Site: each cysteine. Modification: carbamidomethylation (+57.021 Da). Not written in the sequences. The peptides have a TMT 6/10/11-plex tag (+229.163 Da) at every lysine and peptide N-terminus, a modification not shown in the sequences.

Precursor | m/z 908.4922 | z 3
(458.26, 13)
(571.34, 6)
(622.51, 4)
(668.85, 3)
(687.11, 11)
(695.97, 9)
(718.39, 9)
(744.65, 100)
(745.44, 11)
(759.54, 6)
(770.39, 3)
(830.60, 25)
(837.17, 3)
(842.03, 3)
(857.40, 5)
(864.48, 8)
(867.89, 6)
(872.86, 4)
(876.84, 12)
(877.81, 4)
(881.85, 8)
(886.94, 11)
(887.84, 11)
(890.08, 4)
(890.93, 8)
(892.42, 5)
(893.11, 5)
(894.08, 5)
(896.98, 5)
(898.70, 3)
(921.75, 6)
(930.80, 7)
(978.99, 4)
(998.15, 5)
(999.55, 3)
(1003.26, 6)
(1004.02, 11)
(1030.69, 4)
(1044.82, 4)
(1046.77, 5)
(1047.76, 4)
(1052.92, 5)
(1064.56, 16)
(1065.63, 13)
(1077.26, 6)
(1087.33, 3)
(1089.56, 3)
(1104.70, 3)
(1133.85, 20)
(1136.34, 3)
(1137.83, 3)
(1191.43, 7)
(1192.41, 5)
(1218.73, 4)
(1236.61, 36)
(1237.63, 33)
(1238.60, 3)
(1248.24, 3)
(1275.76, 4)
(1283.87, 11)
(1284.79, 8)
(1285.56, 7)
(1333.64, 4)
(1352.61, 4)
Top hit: IDIFPAKEN(+0.98)GDLSPFSGTSLR
Probability: 95%
Other possibilities: none
Mods: deamidation on N9 | Molecular formula: C117[13C]8H197N27[15N]2O38 | Theoretical neutral mass: 2722.4583 Da | Error: -1.3 ppm | Intensity explained: 57% | From protein: 1-phosphatidylinositol 4,5-bisphosphate phosphodiesterase gamma-1 (PLCG1, P19174) | Organism: Homo sapiens | Order not shown by the fragments: I1-D2, P5-E8, G10-D11, F15-R21
Annotation:
| m/z | ion |
|---|---|
| 458.26 | b2 |
| 571.34 | b3 |
| 687.11 | b8 2+ |
| 718.39 | b4 |
| 744.65 | b9 2+ |
| 830.60 | b11 2+ |
| 864.48 | y8 |
| 886.94 | b12 2+ |
| 978.99 | b14 2+ |
| 1004.02 | y17 2+ |
| 1064.56 | y10 |
| 1065.63 | y10 iso1 |
| 1077.26 | y18 2+ |
| 1133.85 | y19 2+ |
| 1236.61 | y12 |
| 1237.63 | y12 iso1 |
| 1333.64 | y13-H2O |

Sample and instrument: Sample from Homo sapiens. Sample conditions: fraction: 18. The sample was digested using trypsin. Fragmentation was carried out by CID, with Orbitrap Fusion Lumos as the instrument. Expect fragment mass errors of up to 0.5 m/z.